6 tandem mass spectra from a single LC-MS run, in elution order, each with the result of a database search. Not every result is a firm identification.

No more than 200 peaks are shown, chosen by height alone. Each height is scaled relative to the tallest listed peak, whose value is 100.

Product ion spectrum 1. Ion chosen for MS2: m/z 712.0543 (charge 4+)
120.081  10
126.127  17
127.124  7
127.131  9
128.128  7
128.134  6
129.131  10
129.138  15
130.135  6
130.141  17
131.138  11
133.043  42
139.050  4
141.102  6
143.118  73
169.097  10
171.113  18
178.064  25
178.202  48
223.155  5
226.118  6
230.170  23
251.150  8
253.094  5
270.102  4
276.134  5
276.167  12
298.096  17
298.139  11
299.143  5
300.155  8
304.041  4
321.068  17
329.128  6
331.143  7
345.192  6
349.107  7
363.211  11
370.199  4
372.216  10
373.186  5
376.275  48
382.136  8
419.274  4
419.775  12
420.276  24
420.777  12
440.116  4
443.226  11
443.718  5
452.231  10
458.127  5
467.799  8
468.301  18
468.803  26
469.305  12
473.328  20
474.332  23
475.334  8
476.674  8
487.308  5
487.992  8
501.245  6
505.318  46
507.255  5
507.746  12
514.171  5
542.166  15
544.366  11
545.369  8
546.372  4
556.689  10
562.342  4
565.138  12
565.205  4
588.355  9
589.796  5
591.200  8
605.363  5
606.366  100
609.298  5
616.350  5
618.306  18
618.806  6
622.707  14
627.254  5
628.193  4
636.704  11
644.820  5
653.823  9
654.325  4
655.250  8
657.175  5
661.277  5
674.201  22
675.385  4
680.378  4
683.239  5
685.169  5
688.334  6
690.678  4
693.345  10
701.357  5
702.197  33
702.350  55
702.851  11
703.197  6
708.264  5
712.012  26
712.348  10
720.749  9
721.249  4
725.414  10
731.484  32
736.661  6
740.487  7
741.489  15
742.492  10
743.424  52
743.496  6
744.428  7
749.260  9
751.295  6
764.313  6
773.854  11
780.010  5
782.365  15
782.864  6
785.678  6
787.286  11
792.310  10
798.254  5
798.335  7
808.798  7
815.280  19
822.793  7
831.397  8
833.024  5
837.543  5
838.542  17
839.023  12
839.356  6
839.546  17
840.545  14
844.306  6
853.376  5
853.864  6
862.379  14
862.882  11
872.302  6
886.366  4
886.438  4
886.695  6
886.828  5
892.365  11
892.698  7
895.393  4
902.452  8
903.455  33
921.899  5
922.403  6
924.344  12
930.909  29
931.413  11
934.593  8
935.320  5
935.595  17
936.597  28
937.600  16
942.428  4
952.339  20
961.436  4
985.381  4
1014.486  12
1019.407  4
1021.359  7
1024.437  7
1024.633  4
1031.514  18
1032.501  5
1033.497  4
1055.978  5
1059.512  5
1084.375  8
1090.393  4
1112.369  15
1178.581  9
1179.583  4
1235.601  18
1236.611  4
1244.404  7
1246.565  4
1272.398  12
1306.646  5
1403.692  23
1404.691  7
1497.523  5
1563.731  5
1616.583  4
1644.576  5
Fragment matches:
120.081  Imm-F
126.127  reporter ion
127.124  reporter ion
127.131  reporter ion
128.128  reporter ion
128.134  reporter ion
129.131  reporter ion
129.138  reporter ion
130.135  reporter ion
130.141  reporter ion
131.138  reporter ion
133.043  Imm-C(cam)
141.102  internal PA-CO
143.118  a2
169.097  internal PA
171.113  b2
223.155  internal HI-CO
226.118  internal PAG
230.170  cleaved tag
251.150  internal HI
253.094  internal DH
270.102  internal HC[+57.0215]-CO
276.134  internal FQ
298.096  internal HC[+57.0215]
321.068  internal C[+57.0215]C[+57.0215]
329.128  internal C[+57.0215]PA
331.143  b3
363.211  y4-H2O^2
372.216  y4^2
373.186  internal PAGF
376.275  y1
382.136  internal EDH
443.226  y5-H2O^2
443.718  y5-NH3^2
452.231  y5^2
458.127  internal HC[+57.0215]C[+57.0215]
487.308  y2-H2O
501.245  internal PAGFQ
505.318  y2
507.255  y6-H2O^2
507.746  y6-NH3^2
542.166  internal C[+57.0215]EDH
565.138  internal C[+57.0215]C[+57.0215]ED
588.355  y3-H2O
589.796  y7^2
606.366  y3
609.298  y8-H2O^2
618.306  y8^2
618.806  y8^2 isotope
644.820  y9-H2O^2
653.823  y9^2
654.325  y9^2 isotope
661.277  internal PAGFQC[+57.0215]
693.345  y10-H2O^2
702.350  y10^2
702.851  y10^2 isotope
725.414  y4-H2O
743.424  y4
744.428  y4 isotope
773.854  y11-NH3^2
782.365  y11^2
782.864  y11^2 isotope
785.678  y17^3
839.023  y18^3
839.356  y18^3 isotope
844.306  a7
853.376  y12-H2O^2
853.864  y12-NH3^2
862.379  y12^2
862.882  y12^2 isotope
872.302  b7
892.365  y19^3
892.698  y19^3 isotope
903.455  y5
921.899  y13-H2O^2
922.403  y13-NH3^2
930.909  y13^2
931.413  y13^2 isotope
985.381  b8
1014.486  y6-NH3
1031.514  y6
1055.978  y15^2
1178.581  y7
1179.583  y7 isotope
1235.601  y8
1236.611  y8 isotope
1306.646  y9
1403.692  y10
1404.691  y10 isotope
1563.731  y11
Putative IDs: {"AVC[+57.0215]C[+57.0215]EDHIHC[+57.0215]C[+57.0215]PAGFQC[+57.0215]HTEK[+229.1629]": "99%"}
Backbone bonds with an ion: 18 of 20; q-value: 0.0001; Measured neutral mass: 2844.188 Da

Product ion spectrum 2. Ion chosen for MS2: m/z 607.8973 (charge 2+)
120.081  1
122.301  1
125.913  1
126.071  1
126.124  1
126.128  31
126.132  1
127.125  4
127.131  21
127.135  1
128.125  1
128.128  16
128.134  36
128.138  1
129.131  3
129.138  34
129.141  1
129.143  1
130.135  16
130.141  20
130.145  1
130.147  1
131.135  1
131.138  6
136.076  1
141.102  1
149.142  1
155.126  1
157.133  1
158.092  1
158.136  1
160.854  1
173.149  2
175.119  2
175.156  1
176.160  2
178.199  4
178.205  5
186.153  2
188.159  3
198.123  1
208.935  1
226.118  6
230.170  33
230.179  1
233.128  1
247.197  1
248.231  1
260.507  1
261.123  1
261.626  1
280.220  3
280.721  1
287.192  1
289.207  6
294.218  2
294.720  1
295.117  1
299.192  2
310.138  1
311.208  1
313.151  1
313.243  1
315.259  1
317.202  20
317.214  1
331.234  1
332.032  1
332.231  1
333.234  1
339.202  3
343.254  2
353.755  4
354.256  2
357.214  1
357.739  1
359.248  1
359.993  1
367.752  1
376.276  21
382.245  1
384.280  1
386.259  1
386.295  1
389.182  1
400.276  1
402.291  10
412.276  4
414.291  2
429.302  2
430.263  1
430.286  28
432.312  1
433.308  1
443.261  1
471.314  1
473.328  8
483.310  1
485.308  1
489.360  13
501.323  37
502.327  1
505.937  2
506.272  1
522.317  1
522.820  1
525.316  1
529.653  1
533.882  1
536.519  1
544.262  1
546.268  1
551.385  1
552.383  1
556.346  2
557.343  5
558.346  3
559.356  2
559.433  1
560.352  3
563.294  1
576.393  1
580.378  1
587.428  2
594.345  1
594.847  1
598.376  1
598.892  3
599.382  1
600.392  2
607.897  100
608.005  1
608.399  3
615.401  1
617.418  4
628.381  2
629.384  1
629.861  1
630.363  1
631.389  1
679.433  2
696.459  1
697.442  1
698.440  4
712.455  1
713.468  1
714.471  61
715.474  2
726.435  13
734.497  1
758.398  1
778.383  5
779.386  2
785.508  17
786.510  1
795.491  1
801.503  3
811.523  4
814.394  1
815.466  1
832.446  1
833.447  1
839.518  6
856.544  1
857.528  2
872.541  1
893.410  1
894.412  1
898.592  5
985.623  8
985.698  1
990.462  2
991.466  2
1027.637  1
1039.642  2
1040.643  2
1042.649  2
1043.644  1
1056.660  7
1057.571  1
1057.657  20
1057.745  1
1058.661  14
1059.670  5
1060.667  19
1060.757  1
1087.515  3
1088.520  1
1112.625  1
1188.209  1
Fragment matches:
126.124  reporter ion
126.128  reporter ion
126.132  reporter ion
127.125  reporter ion
127.131  reporter ion
127.135  reporter ion
128.125  reporter ion
128.128  reporter ion
128.134  reporter ion
128.138  reporter ion
129.131  reporter ion
129.138  reporter ion
129.141  reporter ion
129.143  reporter ion
130.135  reporter ion
130.141  reporter ion
130.145  reporter ion
130.147  reporter ion
131.135  reporter ion
131.138  reporter ion
198.123  internal PQ-CO
226.118  internal PQ
230.170  cleaved tag
289.207  a1
317.202  b1
339.202  internal PQI
357.739  y4^2
359.248  y1-NH3
376.276  y1
402.291  a2
412.276  b2-H2O
430.286  b2
473.328  a3
483.310  b3-H2O
489.360  y2
501.323  b3
502.327  b3 isotope
598.376  b4
598.892  prec-H2O^2
600.392  y3-NH3
607.897  prec^2
608.399  prec^2 isotope
617.418  y3
696.459  y4-H2O
697.442  y4-NH3
698.440  a5
714.471  y4
715.474  y4 isotope
726.435  b5
785.508  y5
786.510  y5 isotope
811.523  a6
839.518  b6
898.592  y6
Putative IDs: {"[+229.1629]-SLAPQIK[+229.1629]": "99%"}
Backbone bonds with an ion: 6 of 6; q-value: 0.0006; Measured neutral mass: 1213.780 Da

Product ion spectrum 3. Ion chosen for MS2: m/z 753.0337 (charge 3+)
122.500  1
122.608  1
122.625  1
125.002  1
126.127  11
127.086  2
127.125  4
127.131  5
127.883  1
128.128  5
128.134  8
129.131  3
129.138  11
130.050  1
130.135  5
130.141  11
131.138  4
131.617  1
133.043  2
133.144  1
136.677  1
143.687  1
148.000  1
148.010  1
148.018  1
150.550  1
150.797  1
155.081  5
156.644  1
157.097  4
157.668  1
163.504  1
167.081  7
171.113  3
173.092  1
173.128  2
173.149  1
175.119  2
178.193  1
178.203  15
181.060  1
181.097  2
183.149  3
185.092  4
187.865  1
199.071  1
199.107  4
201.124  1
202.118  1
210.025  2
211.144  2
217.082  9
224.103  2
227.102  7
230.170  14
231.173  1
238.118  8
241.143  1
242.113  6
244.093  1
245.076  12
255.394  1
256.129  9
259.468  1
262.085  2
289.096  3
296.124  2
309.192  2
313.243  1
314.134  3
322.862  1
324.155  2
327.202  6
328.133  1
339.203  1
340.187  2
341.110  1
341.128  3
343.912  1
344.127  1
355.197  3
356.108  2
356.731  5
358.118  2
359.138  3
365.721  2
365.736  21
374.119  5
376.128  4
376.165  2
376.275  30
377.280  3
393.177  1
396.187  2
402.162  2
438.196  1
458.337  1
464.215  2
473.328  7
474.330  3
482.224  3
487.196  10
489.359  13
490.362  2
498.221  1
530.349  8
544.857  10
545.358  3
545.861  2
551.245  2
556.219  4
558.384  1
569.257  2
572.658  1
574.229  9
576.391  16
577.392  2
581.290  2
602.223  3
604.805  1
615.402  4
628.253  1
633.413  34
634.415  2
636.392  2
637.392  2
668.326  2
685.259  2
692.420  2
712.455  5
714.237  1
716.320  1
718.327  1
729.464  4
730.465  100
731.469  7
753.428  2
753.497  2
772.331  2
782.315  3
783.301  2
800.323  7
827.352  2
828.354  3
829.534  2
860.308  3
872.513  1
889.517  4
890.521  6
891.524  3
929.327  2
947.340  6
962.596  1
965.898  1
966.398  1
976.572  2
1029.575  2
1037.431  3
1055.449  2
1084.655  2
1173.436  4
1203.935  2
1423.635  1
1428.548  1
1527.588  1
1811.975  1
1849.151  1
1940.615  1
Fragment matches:
126.127  reporter ion
127.086  internal PG-CO
127.125  reporter ion
127.131  reporter ion
128.128  reporter ion
128.134  reporter ion
129.131  reporter ion
129.138  reporter ion
130.135  reporter ion
130.141  reporter ion
131.138  reporter ion
133.043  Imm-C(cam)
155.081  internal PG
157.097  internal SP-CO
167.081  internal SP-H2O
171.113  internal AV
173.128  internal SL-CO
181.097  internal PT-H2O
185.092  internal SP
199.107  internal PT
201.124  internal SL
217.082  a2
224.103  internal PGS-H2O
227.102  internal EP
230.170  cleaved tag
231.173  cleaved tag isotope
238.118  internal PSA-H2O
242.113  internal PGS
245.076  b2
256.129  internal PSA
262.085  internal TC[+57.0215]
289.096  internal C[+57.0215]Q
296.124  internal SPE-H2O
314.134  internal SPE
324.155  internal PEP
341.128  internal PTC[+57.0215]-H2O
355.197  internal PSAV
356.108  b3-H2O
356.731  y5-H2O^2
358.118  internal C[+57.0215]QS-H2O
359.138  internal PTC[+57.0215]
365.736  y5^2
374.119  b3
376.128  internal C[+57.0215]QS
376.275  y1
377.280  y1 isotope
482.224  internal PEPSA
487.196  internal PTC[+57.0215]Q
489.359  y2
490.362  y2 isotope
558.384  y3-H2O
574.229  internal PTC[+57.0215]QS
576.391  y3
577.392  y3 isotope
581.290  internal PEPSAV
615.402  y4-H2O
633.413  y4
634.415  y4 isotope
712.455  y5-H2O
714.237  b6-H2O
730.465  y5
731.469  y5 isotope
829.534  y6
860.308  b7
929.327  b8-H2O
947.340  b8
1084.655  y9
1173.436  b10
1428.548  b13
Putative IDs: {"DEEPTC[+57.0215]QSPEPSAVPGSLK[+229.1629]": "99%"}
Backbone bonds with an ion: 11 of 18; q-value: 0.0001; Measured neutral mass: 2256.079 Da

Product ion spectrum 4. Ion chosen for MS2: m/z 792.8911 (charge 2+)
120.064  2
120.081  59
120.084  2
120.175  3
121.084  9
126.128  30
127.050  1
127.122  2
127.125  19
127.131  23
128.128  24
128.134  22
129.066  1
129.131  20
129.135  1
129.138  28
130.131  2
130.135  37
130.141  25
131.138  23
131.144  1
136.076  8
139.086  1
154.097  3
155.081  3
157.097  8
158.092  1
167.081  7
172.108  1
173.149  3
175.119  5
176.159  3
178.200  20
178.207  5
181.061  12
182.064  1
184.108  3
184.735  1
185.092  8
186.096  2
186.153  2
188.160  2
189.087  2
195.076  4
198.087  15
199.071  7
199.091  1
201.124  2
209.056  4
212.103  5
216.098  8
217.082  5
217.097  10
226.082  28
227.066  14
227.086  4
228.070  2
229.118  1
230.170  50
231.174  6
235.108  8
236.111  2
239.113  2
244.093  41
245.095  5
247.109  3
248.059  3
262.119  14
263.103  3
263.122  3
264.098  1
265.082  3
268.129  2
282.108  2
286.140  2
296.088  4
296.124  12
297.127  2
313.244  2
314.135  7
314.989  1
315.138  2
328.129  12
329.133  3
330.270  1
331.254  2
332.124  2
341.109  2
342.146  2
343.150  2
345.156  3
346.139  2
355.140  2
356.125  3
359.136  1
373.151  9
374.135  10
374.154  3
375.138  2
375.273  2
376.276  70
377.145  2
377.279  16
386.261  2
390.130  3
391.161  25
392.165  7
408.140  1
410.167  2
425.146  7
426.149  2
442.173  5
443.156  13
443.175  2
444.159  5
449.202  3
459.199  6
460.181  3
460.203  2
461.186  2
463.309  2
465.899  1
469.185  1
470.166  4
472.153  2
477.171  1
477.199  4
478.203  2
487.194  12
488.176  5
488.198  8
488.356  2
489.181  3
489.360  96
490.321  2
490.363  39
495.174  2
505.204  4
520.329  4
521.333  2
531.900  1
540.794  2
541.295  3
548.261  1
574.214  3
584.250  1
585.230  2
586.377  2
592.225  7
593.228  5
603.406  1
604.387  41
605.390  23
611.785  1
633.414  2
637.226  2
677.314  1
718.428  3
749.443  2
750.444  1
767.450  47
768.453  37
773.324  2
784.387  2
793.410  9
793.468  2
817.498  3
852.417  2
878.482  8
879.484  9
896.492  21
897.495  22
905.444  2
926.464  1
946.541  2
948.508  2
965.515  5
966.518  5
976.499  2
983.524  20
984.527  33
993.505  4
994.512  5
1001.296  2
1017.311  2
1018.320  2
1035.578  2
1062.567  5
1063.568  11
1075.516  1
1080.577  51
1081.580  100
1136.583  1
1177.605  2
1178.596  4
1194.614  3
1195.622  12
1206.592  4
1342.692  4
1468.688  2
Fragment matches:
120.081  Imm-F
121.084  Imm-F isotope
126.128  reporter ion
127.122  reporter ion
127.125  reporter ion
127.131  reporter ion
128.128  reporter ion
128.134  reporter ion
129.131  reporter ion
129.135  reporter ion
129.138  reporter ion
130.131  reporter ion
130.135  reporter ion
130.141  reporter ion
131.138  reporter ion
131.144  reporter ion
136.076  Imm-Y
157.097  internal PS-CO
167.081  internal PS-H2O
184.108  internal NP-CO
185.092  internal PS
186.096  internal PS isotope
189.087  internal SE-CO
199.071  internal SE-H2O
201.124  internal DL-CO
212.103  internal NP
216.098  a2
217.082  internal SE
226.082  b2-H2O
227.066  b2-NH3
227.086  b2-H2O isotope
228.070  b2-NH3 isotope
229.118  internal DL
230.170  cleaved tag
231.174  cleaved tag isotope
235.108  internal DF-CO
236.111  internal DF-CO isotope
244.093  b2
245.095  b2 isotope
262.119  internal FN
263.103  internal DF
263.122  internal FN isotope
296.124  internal PSE-H2O
297.127  internal PSE-H2O isotope
314.135  internal PSE
315.138  internal PSE isotope
373.151  b3-H2O
374.135  b3-NH3
374.154  b3-H2O isotope
375.138  b3-NH3 isotope
376.276  y1
377.145  internal DFN
377.279  y1 isotope
390.130  internal EYD-H2O
391.161  b3
392.165  b3 isotope
408.140  internal EYD
477.199  internal PSEY
478.203  internal PSEY isotope
487.194  b4-H2O
488.176  b4-NH3
488.198  b4-H2O isotope
489.181  b4-NH3 isotope
489.360  y2
490.363  y2 isotope
495.174  internal SEYD
505.204  b4
540.794  y7^2
584.250  b5-H2O
585.230  b5-NH3
586.377  y3-H2O
592.225  internal PSEYD
593.228  internal PSEYD isotope
604.387  y3
605.390  y3 isotope
749.443  y4-H2O
750.444  y4-H2O isotope
767.450  y4
768.453  y4 isotope
878.482  y5-H2O
896.492  y5
897.495  y5 isotope
965.515  y6-H2O
966.518  y6-H2O isotope
983.524  y6
1062.567  y7-H2O
1080.577  y7
1194.614  y8
Putative IDs: {"QDFNPSEYDLK[+229.1629]": "99%"}
Backbone bonds with an ion: 9 of 10; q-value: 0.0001; Measured neutral mass: 1583.768 Da

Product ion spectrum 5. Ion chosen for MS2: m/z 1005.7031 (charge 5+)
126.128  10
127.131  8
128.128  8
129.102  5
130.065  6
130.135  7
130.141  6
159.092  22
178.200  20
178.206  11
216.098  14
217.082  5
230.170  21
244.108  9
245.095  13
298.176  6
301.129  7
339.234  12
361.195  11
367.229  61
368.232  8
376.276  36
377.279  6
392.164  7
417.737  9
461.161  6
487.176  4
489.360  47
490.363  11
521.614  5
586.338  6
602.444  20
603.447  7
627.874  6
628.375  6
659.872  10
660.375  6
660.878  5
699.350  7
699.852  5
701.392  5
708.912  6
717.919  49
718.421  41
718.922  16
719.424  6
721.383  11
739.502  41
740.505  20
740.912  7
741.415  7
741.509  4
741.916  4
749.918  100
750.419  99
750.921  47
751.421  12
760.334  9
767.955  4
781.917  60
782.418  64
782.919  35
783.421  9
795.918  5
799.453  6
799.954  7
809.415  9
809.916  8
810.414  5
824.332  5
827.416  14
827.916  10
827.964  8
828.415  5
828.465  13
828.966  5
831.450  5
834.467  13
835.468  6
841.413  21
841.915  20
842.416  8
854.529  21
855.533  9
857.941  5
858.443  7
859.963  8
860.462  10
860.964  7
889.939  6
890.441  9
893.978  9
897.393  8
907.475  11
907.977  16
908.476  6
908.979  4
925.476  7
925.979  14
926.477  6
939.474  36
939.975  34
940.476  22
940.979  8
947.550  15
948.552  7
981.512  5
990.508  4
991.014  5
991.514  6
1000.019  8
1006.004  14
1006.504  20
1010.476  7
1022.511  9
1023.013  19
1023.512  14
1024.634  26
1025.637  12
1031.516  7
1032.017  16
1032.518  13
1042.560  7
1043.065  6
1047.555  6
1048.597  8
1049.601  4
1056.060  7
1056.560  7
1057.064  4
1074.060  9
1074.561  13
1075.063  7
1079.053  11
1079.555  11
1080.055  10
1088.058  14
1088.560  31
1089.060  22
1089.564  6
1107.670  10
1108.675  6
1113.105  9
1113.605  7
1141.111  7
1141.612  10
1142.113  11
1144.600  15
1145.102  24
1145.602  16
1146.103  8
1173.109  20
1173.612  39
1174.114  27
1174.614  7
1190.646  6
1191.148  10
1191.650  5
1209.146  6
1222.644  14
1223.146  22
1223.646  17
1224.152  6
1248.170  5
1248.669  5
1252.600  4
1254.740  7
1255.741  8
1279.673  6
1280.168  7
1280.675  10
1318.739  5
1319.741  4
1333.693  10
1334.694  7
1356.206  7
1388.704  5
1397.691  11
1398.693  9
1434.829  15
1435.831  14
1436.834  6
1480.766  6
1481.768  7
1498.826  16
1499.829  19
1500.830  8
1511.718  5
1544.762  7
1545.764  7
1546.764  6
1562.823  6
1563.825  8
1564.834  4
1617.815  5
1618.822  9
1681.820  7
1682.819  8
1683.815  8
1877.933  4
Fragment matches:
126.128  reporter ion
127.131  reporter ion
128.128  reporter ion
130.135  reporter ion
130.141  reporter ion
159.092  Imm-W
216.098  internal NT
217.082  internal TD
230.170  cleaved tag
244.108  internal GW
298.176  internal PSI
301.129  internal GWG
339.234  a1
361.195  b4^2
367.229  b1
368.232  b1 isotope
376.276  y1
377.279  y1 isotope
417.737  b5^2
461.161  internal C[+57.0215]GWG
489.360  y2
490.363  y2 isotope
521.614  y11^3
602.444  y3
603.447  y3 isotope
699.350  b10^2
699.852  b10^2 isotope
721.383  b4
739.502  y4
740.505  y4 isotope
741.509  y4 2nd isotope
781.917  y11^2
782.418  y11^2 isotope
782.919  y11^2 2nd isotope
783.421  y11^2 3rd isotope
831.450  y12^2
834.467  b5
835.468  b5 isotope
841.413  b12^2
841.915  b12^2 isotope
842.416  b12^2 2nd isotope
854.529  y5
855.533  y5 isotope
859.963  y13^2
860.462  y13^2 isotope
860.964  y13^2 2nd isotope
889.939  b13^2
890.441  b13^2 isotope
925.476  b23^3
939.474  b14^2
939.975  b14^2 isotope
940.476  b14^2 2nd isotope
940.979  b14^2 3rd isotope
947.550  b6
948.552  b6 isotope
981.512  y15^2
1022.511  b16-H2O^2
1023.013  b16-NH3^2
1023.512  b16-NH3^2 isotope
1024.634  y7
1025.637  y7 isotope
1031.516  b16^2
1032.017  b16^2 isotope
1032.518  b16^2 2nd isotope
1048.597  b7
1049.601  b7 isotope
1079.053  b17-H2O^2
1079.555  b17-H2O^2 isotope
1080.055  b17-H2O^2 2nd isotope
1088.058  b17^2
1088.560  b17^2 isotope
1089.060  b17^2 2nd isotope
1089.564  b17^2 3rd isotope
1144.600  b18^2
1145.102  b18^2 isotope
1145.602  b18^2 2nd isotope
1146.103  b18^2 3rd isotope
1173.109  b19^2
1173.612  b19^2 isotope
1174.114  b19^2 2nd isotope
1174.614  b19^2 3rd isotope
1222.644  b20^2
1223.146  b20^2 isotope
1223.646  b20^2 2nd isotope
1224.152  b20^2 3rd isotope
1279.673  b21^2
1280.168  b21^2 isotope
1280.675  b21^2 2nd isotope
1333.693  b10-CH4SO
1334.694  b10-CH4SO isotope
1397.691  b10
1398.693  b10 isotope
1480.766  b11-CH4SO
1481.768  b11-CH4SO isotope
1544.762  b11
1545.764  b11 isotope
1546.764  b11 2nd isotope
1562.823  y11
1563.825  y11 isotope
1564.834  y11 2nd isotope
1617.815  b12-CH4SO
1618.822  b12-CH4SO isotope
1681.820  b12
1682.819  b12 isotope
1683.815  b12 2nd isotope
1877.933  b14
Putative IDs: {"[+229.1629]-HPQELLTSM[+15.9949]DFHPVPSIIGVNTDEC[+57.0215]GWGVPMFM[+31.9898]GLDHIIK[+229.1629]": "55%", "[+229.1629]-HPQELLTSM[+15.9949]DFHPVPSIIGVNTDEC[+57.0215]GWGVPM[+31.9898]FMGLDHIIK[+229.1629]": "30%"}
Measured neutral mass: 5023.479 Da

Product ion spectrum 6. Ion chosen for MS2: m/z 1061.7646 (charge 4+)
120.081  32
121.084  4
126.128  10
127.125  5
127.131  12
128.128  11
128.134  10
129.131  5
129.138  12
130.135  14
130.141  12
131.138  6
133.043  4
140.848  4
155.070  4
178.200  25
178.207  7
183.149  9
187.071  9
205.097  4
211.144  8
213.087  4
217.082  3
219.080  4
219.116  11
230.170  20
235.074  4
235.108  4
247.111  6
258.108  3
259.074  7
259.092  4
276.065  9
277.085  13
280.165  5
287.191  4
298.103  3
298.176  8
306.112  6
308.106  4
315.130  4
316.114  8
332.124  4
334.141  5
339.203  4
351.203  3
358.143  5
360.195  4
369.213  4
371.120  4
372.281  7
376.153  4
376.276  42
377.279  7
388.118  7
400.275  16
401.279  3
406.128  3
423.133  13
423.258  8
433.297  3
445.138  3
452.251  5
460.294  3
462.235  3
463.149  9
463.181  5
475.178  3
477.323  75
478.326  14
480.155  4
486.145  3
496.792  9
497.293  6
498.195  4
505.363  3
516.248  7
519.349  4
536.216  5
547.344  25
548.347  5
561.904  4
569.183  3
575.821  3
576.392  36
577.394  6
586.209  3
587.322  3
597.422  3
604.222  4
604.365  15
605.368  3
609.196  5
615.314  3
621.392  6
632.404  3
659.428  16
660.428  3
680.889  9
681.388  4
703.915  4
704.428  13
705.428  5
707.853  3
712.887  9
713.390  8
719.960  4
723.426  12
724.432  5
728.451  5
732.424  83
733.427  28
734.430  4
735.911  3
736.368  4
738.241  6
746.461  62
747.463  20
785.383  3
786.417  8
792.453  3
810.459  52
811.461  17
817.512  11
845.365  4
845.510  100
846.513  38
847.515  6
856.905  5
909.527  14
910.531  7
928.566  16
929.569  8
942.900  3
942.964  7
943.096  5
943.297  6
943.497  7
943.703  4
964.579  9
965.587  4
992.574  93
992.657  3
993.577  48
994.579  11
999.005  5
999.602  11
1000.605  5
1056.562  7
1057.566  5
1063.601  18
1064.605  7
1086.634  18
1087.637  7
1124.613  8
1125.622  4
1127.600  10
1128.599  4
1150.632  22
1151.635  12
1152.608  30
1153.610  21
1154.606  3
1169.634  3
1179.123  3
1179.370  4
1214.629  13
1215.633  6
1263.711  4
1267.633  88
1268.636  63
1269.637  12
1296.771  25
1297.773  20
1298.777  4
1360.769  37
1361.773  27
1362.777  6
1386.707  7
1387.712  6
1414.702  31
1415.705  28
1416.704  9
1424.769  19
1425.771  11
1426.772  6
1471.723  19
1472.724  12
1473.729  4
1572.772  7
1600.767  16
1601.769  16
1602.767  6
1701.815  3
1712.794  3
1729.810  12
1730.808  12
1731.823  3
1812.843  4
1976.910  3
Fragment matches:
120.081  Imm-F
121.084  Imm-F isotope
126.128  reporter ion
127.125  reporter ion
127.131  reporter ion
128.128  reporter ion
128.134  reporter ion
129.131  reporter ion
129.138  reporter ion
130.135  reporter ion
130.141  reporter ion
131.138  reporter ion
133.043  Imm-C(cam)
183.149  internal PL-CO
187.071  internal GE
205.097  internal FG
211.144  internal PL
217.082  internal TD
219.080  internal SM
219.116  internal M[+15.9949]V-CO
230.170  cleaved tag
235.074  internal AM[+31.9898]
247.111  internal M[+15.9949]V
258.108  internal EQ
259.074  internal EM[+15.9949]-H2O
259.092  internal EE
276.065  internal C[+57.0215]D
277.085  internal EM[+15.9949]
280.165  internal PLS-H2O
287.191  b1
298.103  internal GEE-H2O
298.176  internal PLS
308.106  internal FC[+57.0215]
315.130  internal GEQ
316.114  internal GEE
334.141  internal FGE
339.203  internal QPL
358.143  internal EM[+15.9949]V-H2O
360.195  internal M[+15.9949]VL
369.213  internal PLSA
372.281  a2
376.153  internal EM[+15.9949]V
376.276  y1
377.279  y1 isotope
388.118  internal EEM[+15.9949]-H2O
400.275  b2
401.279  b2 isotope
406.128  internal EEM[+15.9949]
423.133  internal FC[+57.0215]D
460.294  y2-NH3
463.149  internal GEEM[+15.9949]
463.181  internal FGEE
477.323  y2
478.326  y2 isotope
480.155  internal C[+57.0215]DFG
519.349  a3
536.216  internal LFC[+57.0215]D
547.344  b3
548.347  b3 isotope
576.392  y3
577.394  y3 isotope
604.365  b4
605.368  b4 isotope
704.428  a5
705.428  a5 isotope
712.887  y11^2
713.390  y11^2 isotope
732.424  b5
733.427  b5 isotope
734.430  b5 2nd isotope
817.512  a6
845.510  b6
846.513  b6 isotope
847.515  b6 2nd isotope
964.579  a7
965.587  a7 isotope
992.574  b7
993.577  b7 isotope
994.579  b7 2nd isotope
1056.562  y7
1057.566  y7 isotope
1124.613  a8
1125.622  a8 isotope
1127.600  y8
1128.599  y8 isotope
1152.608  b8
1153.610  b8 isotope
1154.606  b8 2nd isotope
1214.629  y9
1215.633  y9 isotope
1267.633  b9
1268.636  b9 isotope
1269.637  b9 2nd isotope
1386.707  a10
1387.712  a10 isotope
1414.702  b10
1415.705  b10 isotope
1416.704  b10 2nd isotope
1424.769  y11
1425.771  y11 isotope
1426.772  y11 2nd isotope
1471.723  b11
1472.724  b11 isotope
1473.729  b11 2nd isotope
1572.772  a12
1600.767  b12
1601.769  b12 isotope
1602.767  b12 2nd isotope
1701.815  a13
1712.794  b13-NH3
1729.810  b13
1730.808  b13 isotope
1731.823  b13 2nd isotope
1812.843  b14-CH4SO
Putative IDs: {"[+229.1629]-GLFGQLFC[+57.0215]DFGEEM[+15.9949]VLTDSNGEQPLSAM[+31.9898]VSMVTK[+229.1629]": "30%", "[+229.1629]-GLFGQLFC[+57.0215]DFGEEM[+15.9949]VLTDSNGEQPLSAMVSM[+31.9898]VTK[+229.1629]": "30%", "[+229.1629]-GLFGQLFC[+57.0215]DFGEEMVLTDSNGEQPLSAM[+31.9898]VSM[+15.9949]VTK[+229.1629]": "25%"}
Measured neutral mass: 4243.029 Da

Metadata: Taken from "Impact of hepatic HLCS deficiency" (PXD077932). The analysed material came from Mus musculus. Conditions of this sample: run type: fraction series; material: liver; genotype: Hlcs floxed; time: 24 h fasted; tmt mix: eGFP-injected control and iCre-injected Hlcs liver knockout; fraction: 10. Protease used: trypsin. Fragmentation: HCD; instrument: Orbitrap Fusion Lumos.